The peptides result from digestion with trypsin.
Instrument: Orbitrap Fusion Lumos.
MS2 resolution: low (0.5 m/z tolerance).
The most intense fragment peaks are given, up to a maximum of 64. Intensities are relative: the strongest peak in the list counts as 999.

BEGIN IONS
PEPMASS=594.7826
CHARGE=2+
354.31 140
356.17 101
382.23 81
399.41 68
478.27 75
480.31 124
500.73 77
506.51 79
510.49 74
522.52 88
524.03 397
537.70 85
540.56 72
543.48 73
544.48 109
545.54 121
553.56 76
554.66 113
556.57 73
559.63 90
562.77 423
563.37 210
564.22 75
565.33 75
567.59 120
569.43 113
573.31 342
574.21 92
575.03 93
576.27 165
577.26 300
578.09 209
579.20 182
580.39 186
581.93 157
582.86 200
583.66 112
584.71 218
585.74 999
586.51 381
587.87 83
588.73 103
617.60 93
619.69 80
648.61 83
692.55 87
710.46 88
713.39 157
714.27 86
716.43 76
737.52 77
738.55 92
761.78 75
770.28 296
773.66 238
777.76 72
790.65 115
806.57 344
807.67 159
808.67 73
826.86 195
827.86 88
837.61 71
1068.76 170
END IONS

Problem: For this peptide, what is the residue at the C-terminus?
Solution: R, that is, arginine.

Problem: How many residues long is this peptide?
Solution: The peptide has 11 residues.

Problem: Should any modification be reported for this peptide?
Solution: Yes, report oxidation on M7.

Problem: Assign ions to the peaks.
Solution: y3 +SHR (399.41); y6 +VM(+15.99)A (716.43); y8²⁺ +WG (480.31); y9²⁺ +S (524.03); y3-NH3 (382.23); parent-H2O²⁺ (585.74)

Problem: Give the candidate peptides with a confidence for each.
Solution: AASWGVM(+15.99)ASHR (0.99)

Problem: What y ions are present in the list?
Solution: y3, y6, y8 and y9.

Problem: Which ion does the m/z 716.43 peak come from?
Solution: It is y6 at m/z 716.43: the last 6 residues (VMASHR), charge 1+.

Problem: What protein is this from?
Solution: phosphopyruvate hydratase (SELMODRAFT_78644, D8QV15), residues 407 to 417; it is shared, with other genes numbering 1.